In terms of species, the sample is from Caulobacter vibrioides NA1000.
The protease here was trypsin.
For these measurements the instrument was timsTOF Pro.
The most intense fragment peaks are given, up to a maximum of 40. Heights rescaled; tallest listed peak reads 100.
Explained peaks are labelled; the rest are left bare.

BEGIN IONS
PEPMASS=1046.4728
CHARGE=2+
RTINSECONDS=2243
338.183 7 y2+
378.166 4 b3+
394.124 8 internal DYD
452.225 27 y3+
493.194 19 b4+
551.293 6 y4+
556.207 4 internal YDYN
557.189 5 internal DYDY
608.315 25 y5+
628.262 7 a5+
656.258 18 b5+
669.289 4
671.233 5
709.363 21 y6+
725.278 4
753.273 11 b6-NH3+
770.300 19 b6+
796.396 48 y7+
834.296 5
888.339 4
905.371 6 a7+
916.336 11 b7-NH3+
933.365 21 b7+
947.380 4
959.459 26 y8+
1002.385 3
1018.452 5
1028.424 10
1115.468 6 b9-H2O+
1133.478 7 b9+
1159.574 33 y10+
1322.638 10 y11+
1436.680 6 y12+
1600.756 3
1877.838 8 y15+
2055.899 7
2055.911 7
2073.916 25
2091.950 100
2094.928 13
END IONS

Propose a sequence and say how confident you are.
VDYDYNYLSYSTGVNYR (confident)

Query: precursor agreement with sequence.
Calculated m/z: 1046.4684; error: +4.3 ppm.